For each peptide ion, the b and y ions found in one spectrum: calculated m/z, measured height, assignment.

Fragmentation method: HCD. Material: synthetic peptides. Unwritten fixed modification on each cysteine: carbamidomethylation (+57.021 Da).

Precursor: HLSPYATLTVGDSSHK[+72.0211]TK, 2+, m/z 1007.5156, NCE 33
-----
251.150   100.00% b2
338.182   42.55% b3
448.277   12.27% y3
585.336   9.34% y4
759.400   18.62% y6
931.448   17.19% y8
1131.564   30.25% y10
1244.648   21.35% y11
1345.696   14.17% y12
1416.733   14.47% y13
1429.696   10.42% b14
1676.849   35.08% y15
1763.881   21.31% y16
-----

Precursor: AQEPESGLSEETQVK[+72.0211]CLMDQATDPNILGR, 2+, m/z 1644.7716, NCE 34
-----
175.119   5.79% y1
200.103   6.18% b2
232.140   14.49% y2
345.224   9.70% y3
458.309   7.70% y4
669.404   100.00% y6
784.431   9.16% y7
885.479   4.07% y8
956.516   5.31% y9
1084.575   5.54% y10
1157.496   3.96% b11
1199.601   8.69% y11
1443.726   8.79% y13
-----

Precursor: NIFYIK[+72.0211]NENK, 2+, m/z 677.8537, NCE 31
-----
147.113   20.46% y1
228.134   100.00% b2
261.156   15.08% y2
375.203   59.91% b3
390.198   10.71% y3
409.224   11.54% y6^2
483.258   0.57% b7^2
490.756   0.70% y7^2
504.241   47.02% y4
538.266   8.64% b4
564.290   1.85% y8^2
704.357   65.09% y5
817.441   52.64% y6
980.505   57.57% y7
1094.552   2.54% b8
1127.573   80.27% y8
-----

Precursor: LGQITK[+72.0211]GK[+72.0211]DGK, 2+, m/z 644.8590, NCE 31
-----
147.113   14.58% y1
171.113   25.51% b2
204.134   20.00% y2
299.171   88.09% b3
319.161   14.03% y3
357.213   3.89% b6^2
388.711   0.67% y6^2
412.255   9.66% b4
495.777   10.03% y8^2
513.303   11.87% b5
519.277   9.96% y4
559.806   5.34% y9^2
576.299   79.79% y5
713.419   1.37% b6
770.441   0.99% b7
776.415   68.21% y6
877.463   100.00% y7
990.547   46.41% y8
1085.584   1.05% b9
1175.627   26.34% y10
-----

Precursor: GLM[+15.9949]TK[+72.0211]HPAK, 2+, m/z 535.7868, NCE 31
-----
147.113   42.09% y1
171.113   68.41% b2
218.150   19.86% y2
315.203   100.00% y3
318.148   44.73% b3
419.196   6.06% b4
450.734   67.14% y7^2
452.262   30.15% y4
462.734   2.61% b8^2
507.276   13.10% y8^2
619.312   5.37% b5
652.378   31.84% y5
753.425   72.85% y6
756.371   17.61% b6
853.424   2.86% b7
900.461   54.25% y7
924.461   2.09% b8
-----

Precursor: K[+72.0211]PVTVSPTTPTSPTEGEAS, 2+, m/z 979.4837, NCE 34
-----
177.087   13.66% y2
298.176   59.46% b2
397.245   100.00% b3
498.292   52.20% b4
597.361   47.99% b5
684.393   36.56% b6
690.294   93.67% y7
882.493   21.33% b8
975.427   36.41% y10
983.541   69.43% b9
1268.673   27.64% b12
-----

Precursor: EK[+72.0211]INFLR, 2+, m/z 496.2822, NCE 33
-----
175.119   30.22% y1
288.203   14.26% y2
330.166   11.00% b2
431.761   1.82% y6^2
435.271   19.92% y3
549.314   76.81% y4
662.398   100.00% y5
862.515   3.53% y6
-----